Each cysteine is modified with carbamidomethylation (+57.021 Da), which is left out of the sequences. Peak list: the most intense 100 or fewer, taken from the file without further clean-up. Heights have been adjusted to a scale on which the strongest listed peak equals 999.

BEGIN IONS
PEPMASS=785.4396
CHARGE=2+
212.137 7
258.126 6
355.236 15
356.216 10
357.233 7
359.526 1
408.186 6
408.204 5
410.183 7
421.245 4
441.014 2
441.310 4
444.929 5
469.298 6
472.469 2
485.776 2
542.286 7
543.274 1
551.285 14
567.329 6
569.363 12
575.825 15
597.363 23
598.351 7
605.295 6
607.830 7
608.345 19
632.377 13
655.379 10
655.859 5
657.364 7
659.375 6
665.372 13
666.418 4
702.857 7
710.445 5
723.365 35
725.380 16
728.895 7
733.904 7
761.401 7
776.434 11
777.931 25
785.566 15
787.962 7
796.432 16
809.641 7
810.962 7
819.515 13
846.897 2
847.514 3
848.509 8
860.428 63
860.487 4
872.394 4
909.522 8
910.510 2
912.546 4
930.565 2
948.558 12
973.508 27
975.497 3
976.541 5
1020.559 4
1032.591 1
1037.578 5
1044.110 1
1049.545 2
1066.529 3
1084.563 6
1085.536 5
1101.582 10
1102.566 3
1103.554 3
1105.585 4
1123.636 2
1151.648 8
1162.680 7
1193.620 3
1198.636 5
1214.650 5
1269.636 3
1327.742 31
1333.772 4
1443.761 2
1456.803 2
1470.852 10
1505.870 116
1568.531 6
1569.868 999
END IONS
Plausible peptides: {"LEILQIHTK[+86.0368]NM[+15.9949]K": 0.35, "LEILQIHTKNM[+15.9949]K[+86.0368]": 0.05}
Neutral mass: 1568.865 Da
Ion assignments (top candidate): y3 (408.186) | y5 (723.365) | y6 (860.428) | y7 (973.508) | y8 (1101.582) | y8++ (551.285) | y9 (1214.650) | y9++ (607.830) | y10 (1327.742) | y11 (1456.803) | y11++ (728.895) | b3 (356.216) | b4 (469.298) | b5 (597.363) | b6 (710.445) | b7 (847.514) | b8 (948.558) | b9 (1162.680) | y4-NH3 (605.295) | y5-CH4SO (659.375) | y6-CH4SO (796.432) | y8-CH4SO (1037.578) | y8-NH3 (1084.563) | y8-H2O++ (542.286) | y10-H2O++ (655.379) | y10-NH3++ (655.859) | a5 (569.363) | prec-H2O++ (776.434) | prec (1569.868)

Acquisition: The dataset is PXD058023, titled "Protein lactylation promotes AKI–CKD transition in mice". This sample is of Mus musculus origin. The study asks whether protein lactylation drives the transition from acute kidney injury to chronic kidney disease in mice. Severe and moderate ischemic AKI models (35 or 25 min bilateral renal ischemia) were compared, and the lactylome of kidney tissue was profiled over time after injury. Conditions of this sample: material: kidney. enzyme=trypsin. Spectra were acquired on timsTOF Pro. Multiply charged fragments may be listed at their singly charged m/z, since the data were charge-deconvoluted.